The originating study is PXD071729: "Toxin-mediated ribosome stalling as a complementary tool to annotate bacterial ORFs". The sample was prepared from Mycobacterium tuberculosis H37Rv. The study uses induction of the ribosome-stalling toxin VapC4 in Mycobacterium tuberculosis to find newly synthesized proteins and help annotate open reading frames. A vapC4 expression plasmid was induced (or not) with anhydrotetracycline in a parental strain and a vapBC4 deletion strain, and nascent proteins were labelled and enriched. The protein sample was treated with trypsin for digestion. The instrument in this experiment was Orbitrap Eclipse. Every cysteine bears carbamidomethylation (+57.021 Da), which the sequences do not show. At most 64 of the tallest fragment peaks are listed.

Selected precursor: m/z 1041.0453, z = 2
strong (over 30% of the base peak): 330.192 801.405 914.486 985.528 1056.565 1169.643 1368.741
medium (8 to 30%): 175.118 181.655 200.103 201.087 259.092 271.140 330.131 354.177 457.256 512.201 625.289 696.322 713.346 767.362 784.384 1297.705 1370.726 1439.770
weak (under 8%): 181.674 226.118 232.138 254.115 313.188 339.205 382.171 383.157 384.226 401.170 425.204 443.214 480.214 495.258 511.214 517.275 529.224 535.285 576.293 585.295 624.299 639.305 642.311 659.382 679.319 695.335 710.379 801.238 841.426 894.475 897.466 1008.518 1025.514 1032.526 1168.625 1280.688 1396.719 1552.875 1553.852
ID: QAAEELAAQLAALPQQCLR
ID confidence: secure
Modified residues: only the fixed ones | Molecular formula: C88H149N27O29S | Calculated mass: 2080.0735 Da | Mass error: +1.2 ppm | Share of listed intensity explained: 72% | Bonds covered: 13 of 18 | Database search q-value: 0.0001
Annotation: y1 = 175.118, b2 = 200.103, int AE = 201.087, int PQ = 226.118, b3-NH3 = 254.115, int EE = 259.092, b3 = 271.140, int AQL = 313.188, int AEE = 330.131, int LPQ = 339.205, int PQQ = 354.177, b4-H2O = 382.171, b4-NH3 = 383.157, int LAAQ = 384.226, int AEEL = 443.214, b5-H2O = 511.214, b5-NH3 = 512.201, b5 = 529.224, y4 = 576.293, b6-H2O = 624.299, b6-NH3 = 625.289, b6 = 642.311, b7-H2O = 695.335, b7-NH3 = 696.322, b7 = 713.346, b8-NH3 = 767.362, b8 = 784.384, y6 = 801.405, y7-NH3 = 897.466, y7 = 914.486, y8 = 985.528, b10 = 1025.514, prec-NH3^2 = 1032.526, y9 = 1056.565, y10 = 1169.643, b13 = 1280.688, y11 = 1297.705, y12 = 1368.741, y13 = 1439.770, y14 = 1552.875